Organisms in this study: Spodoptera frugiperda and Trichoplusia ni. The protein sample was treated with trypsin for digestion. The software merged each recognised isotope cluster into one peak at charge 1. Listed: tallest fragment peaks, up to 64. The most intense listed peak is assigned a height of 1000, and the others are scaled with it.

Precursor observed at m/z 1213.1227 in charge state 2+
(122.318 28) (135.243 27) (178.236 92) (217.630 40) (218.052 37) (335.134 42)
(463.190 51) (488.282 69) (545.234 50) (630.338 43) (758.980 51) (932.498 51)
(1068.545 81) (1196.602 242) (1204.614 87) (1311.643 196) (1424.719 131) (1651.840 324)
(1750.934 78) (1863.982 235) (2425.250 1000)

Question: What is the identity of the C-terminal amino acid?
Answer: Arginine, symbol R.

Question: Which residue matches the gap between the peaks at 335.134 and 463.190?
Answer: The step is 128.056; glutamine (Q) has residue mass 128.059 and matches it.

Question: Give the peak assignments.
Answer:
335.134 b3
463.190 b4
488.282 y4
545.234 b5-NH3
932.498 y16 2+
1068.545 y9
1196.602 y10
1204.614 precursor-NH3 2+
1311.643 y11
1424.719 y12
1651.840 y14
1750.934 y15
1863.982 y16
2425.250 precursor

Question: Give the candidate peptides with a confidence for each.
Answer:
  YGNQVLVNLIDQHGKEEALER (near certain, 99%)

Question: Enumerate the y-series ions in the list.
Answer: y4, y9, y10, y11, y12, y14, y15 and y16.

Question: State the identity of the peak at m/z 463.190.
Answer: The identity of the m/z 463.190 peak is b4: the first 4 residues (YGNQ), charge 1+.

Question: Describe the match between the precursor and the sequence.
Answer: We calculate m/z 1213.1271, so the error is -3.7 ppm.